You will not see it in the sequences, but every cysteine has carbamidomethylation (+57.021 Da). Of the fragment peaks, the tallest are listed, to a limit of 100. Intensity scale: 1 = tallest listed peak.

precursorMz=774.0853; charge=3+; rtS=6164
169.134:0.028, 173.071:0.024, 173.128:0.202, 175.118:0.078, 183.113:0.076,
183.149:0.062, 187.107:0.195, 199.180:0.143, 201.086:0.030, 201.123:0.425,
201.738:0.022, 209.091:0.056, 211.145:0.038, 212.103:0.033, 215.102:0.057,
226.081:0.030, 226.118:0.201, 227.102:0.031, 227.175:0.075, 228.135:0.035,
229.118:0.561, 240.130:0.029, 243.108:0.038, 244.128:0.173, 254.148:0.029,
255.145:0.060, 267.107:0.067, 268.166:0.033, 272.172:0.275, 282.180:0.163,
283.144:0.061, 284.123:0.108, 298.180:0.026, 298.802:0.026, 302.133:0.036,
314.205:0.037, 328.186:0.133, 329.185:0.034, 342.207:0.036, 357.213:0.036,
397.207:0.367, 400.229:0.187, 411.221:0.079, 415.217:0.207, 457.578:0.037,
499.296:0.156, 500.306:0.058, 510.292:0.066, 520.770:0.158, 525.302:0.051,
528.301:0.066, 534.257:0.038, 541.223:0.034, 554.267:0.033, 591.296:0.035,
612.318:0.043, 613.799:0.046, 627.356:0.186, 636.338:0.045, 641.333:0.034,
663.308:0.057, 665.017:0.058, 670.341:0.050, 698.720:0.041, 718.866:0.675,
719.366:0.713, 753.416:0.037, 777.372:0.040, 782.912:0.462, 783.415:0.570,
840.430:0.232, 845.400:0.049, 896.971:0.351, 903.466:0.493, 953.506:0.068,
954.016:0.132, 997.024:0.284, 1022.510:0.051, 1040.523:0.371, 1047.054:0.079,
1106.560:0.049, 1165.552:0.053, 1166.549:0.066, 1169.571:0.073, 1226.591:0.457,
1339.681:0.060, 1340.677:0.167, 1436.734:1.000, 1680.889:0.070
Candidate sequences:
1. LDVSILDKPLGEHEFQVQPR - almost certain, 99%
Modifications: none; Calculated mass: 2319.2223 Da; Error: +5.1 ppm; Backbone bonds with an ion: 17 of 19; Protein match: B30.2/SPRY domain-containing protein (MEDL_60654, A0A8S3UXC0); Position in protein: 240-259; Organism: Mytilus edulis; Neutral mass: 2319.234 Da
Peak annotations: y1 175.118, y2 272.172, y3 400.229, y4 499.296, y5 627.356, y7 903.466, y8 1040.523, y8(2+) 520.770, y9 1169.571, y10 1226.591, y10(2+) 613.799, y11 1339.681, y11(2+) 670.341, y12 1436.734, y12(2+) 718.866, y13(2+) 782.912, y14(2+) 840.430, y15(2+) 896.971, y16(2+) 953.506, y17(2+) 997.024, y17(3+) 665.017, b2 229.118, b3 328.186, b4 415.217, b5 528.301, y2-NH3 255.145, y8-H2O 1022.510, b4-H2O 397.207, b5-H2O 510.292, a2 201.123, a5 500.306, int PL-CO 183.149, int VS 187.107, int IL-CO 199.180, int PL 211.145, int DV 215.102, int QP 226.118, int IL 227.175, int QV 228.135, int DK 244.128, int EH 267.107, int PLG 268.166, int DVS-H2O 284.123, int DVS 302.133, int SIL 314.205, int LDK 357.213, int PLGEHE 663.308, y12(2+) 13C 719.366, y13(2+) 13C 783.415, y16(2+) 13C 954.016

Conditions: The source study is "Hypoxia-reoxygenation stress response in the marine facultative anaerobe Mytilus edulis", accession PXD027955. The sample was prepared from Mytilus edulis. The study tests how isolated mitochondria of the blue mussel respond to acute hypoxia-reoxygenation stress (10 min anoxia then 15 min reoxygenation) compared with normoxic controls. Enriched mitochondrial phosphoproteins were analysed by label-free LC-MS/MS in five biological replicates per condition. Conditions of this sample: material: digestive gland mitochondria; extract: phosphoprotein enrichment; treatment: normoxic control. Enzymatic digestion was performed using trypsin. MS used: Q Exactive.